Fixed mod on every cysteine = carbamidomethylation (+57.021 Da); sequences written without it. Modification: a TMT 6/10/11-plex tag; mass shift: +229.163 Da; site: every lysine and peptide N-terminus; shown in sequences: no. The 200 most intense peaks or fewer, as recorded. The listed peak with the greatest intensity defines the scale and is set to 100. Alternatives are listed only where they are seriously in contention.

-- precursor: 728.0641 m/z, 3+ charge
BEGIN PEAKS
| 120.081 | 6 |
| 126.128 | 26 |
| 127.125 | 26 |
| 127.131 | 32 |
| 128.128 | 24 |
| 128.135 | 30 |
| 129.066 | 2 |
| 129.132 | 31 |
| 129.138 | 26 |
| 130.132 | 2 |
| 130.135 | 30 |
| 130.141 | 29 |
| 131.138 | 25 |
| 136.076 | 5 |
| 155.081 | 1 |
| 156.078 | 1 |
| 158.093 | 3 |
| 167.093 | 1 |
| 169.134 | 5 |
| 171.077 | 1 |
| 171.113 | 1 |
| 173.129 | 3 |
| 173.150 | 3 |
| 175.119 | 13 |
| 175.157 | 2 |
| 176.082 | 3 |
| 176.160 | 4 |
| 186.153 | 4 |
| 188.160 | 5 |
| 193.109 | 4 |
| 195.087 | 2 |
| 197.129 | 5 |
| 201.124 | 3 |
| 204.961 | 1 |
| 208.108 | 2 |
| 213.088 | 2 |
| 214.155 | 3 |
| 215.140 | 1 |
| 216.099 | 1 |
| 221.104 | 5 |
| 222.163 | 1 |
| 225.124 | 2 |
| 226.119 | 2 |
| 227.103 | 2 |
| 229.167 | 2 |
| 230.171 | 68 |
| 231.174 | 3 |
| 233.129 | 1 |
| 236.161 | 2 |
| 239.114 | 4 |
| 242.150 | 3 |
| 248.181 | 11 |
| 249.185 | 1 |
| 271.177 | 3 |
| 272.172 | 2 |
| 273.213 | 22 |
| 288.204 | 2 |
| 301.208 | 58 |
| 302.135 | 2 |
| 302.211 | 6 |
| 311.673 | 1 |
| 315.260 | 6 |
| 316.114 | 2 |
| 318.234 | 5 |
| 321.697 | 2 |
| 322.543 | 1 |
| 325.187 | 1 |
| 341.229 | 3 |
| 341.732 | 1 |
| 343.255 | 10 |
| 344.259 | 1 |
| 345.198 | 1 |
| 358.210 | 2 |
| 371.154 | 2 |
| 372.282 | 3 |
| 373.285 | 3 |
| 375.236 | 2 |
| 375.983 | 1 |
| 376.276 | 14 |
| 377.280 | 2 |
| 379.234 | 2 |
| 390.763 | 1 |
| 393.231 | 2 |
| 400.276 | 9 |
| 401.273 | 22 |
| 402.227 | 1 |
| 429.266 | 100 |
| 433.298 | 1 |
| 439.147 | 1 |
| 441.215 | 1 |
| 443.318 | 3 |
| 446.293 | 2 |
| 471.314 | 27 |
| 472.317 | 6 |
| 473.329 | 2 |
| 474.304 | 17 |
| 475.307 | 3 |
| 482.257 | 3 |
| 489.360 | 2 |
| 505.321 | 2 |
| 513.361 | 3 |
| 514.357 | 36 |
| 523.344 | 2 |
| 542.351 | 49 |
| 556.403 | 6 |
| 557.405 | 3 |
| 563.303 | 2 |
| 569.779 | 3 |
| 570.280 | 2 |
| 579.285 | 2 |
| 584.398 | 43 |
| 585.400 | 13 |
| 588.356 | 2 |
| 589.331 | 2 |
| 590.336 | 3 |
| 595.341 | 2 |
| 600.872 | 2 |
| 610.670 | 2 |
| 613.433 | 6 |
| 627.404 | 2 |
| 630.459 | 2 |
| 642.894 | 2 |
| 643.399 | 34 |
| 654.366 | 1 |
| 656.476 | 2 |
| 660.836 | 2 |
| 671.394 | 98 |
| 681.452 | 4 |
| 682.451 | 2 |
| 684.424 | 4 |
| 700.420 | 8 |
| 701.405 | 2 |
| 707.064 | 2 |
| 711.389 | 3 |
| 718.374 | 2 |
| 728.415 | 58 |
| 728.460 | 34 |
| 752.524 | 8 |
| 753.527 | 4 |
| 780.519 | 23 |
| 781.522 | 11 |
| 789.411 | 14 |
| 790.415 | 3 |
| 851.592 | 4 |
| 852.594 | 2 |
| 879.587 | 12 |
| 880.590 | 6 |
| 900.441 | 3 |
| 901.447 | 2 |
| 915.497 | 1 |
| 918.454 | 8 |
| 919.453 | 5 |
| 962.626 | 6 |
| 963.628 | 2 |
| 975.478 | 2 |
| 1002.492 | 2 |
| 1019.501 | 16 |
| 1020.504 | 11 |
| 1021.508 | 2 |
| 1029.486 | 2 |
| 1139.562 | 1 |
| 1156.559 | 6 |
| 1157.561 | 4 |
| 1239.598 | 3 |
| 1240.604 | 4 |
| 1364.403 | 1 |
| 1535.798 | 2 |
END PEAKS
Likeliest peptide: IQLPVVM[Oxidation]HTEAEDVSLR (confident)
Theoretical neutral mass: 2181.1666 Da
Intensity explained: 48%
Cleavages seen: 16 of 16
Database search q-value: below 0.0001
Protein: Neurexin-1 (Nrxn1, Q9CS84)
Residues: 736-752
Neutral mass: 2181.170 Da
Annotated peaks:
- y1, 175.119
- y2, 288.204
- y3, 375.236
- y4, 474.304
- y5, 589.331
- y6, 718.374
- y7, 789.411
- y8, 918.454
- y9, 1019.501
- y10, 1156.559
- b1, 343.255
- b2, 471.314
- b3, 584.398
- b4, 681.452
- b5, 780.519
- b6, 879.587
- y1-NH3, 158.093
- y2-NH3, 271.177
- y3-NH3, 358.210
- y8-H2O, 900.441
- y10-H2O++, 569.779
- y11-CH4SO, 1239.598
- b7-CH4SO, 962.626
- a1, 315.260
- a2, 443.318
- a3, 556.403
- a5, 752.524
- a6, 851.592
- int TEA, 302.135
- int AED, 316.114
- cleaved tag, 230.171
- reporter, 126.128
- reporter, 127.125
- reporter, 127.131
- reporter, 128.128
- reporter, 128.135
- reporter, 129.132
- reporter, 129.138
- reporter, 130.132
- reporter, 130.135
- reporter, 130.141
- reporter, 131.138
- cleaved tag isotope, 231.174
- b1 isotope, 344.259
- b2 isotope, 472.317
- y4 isotope, 475.307
- a3 isotope, 557.405
- y10-H2O++ isotope, 570.280
- b3 isotope, 585.400
- b4 isotope, 682.451
- a5 isotope, 753.527
- b5 isotope, 781.522
- y7 isotope, 790.415
- a6 isotope, 852.594
- b6 isotope, 880.590
- y8-H2O isotope, 901.447
- y8 isotope, 919.453
- b7-CH4SO isotope, 963.628
- y9 isotope, 1020.504
- y9 2nd isotope, 1021.508
- y10 isotope, 1157.561
- y11-CH4SO isotope, 1240.604

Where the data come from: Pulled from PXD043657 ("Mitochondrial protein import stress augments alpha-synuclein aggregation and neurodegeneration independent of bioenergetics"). The sample was taken from Mus musculus. Sample details: material: spinal cord, Triton X-100 insoluble fraction; extract: 0.5% Triton X-100 insoluble fraction. The digest was prepared with trypsin. The measurements were made on Orbitrap Fusion Lumos.